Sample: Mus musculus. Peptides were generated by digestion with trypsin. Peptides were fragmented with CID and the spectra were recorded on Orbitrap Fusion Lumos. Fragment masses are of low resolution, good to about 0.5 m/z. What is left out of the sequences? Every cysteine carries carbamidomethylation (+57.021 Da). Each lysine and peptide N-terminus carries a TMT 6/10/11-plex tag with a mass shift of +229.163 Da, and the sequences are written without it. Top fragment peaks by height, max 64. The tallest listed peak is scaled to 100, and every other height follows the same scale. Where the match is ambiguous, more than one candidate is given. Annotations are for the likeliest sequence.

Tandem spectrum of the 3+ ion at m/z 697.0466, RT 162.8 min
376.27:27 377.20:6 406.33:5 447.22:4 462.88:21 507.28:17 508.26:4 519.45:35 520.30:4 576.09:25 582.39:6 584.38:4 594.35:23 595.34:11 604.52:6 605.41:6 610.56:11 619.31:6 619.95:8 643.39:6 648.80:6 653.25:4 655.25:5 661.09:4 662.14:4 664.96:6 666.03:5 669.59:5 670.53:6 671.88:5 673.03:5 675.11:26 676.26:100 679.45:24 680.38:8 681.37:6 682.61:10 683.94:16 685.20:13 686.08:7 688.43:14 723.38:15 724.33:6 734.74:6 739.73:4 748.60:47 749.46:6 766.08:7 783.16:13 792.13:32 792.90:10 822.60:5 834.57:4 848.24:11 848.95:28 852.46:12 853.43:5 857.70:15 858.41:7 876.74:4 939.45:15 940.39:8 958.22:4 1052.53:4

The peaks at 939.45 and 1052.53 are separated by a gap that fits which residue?
Observed 113.08, residue mass 113.08, matched to leucine or isoleucine (L/I).

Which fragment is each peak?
{"y1": 376.27, "y2": 507.28, "y3": 594.35, "y4": 723.38, "y5": 852.46, "y6": 939.45, "y7": 1052.53, "b6²⁺": 462.88, "b7²⁺": 519.45, "b8²⁺": 576.09, "b9²⁺": 619.31, "b10²⁺": 683.94, "b11²⁺": 748.60, "b12²⁺": 792.13, "b13²⁺": 857.70, "b9-H2O²⁺": 610.56, "b10-H2O²⁺": 675.11, "y1 iso1": 377.20, "y2 iso1": 508.26, "y3 iso1": 595.34, "y4 iso1": 724.33, "y5 iso1": 853.43, "y6 iso1": 940.39}

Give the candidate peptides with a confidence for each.
DSHELLLLSEESMK, 99%

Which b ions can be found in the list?
b6, b7, b8, b9, b10, b11, b12 and b13.

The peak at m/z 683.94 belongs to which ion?
m/z 683.94 corresponds to b10²⁺, i.e. the first 10 residues (DSHELLLLSE), charge 2+.

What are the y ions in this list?
y1, y2, y3, y4, y5, y6 and y7.

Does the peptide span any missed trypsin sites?
No.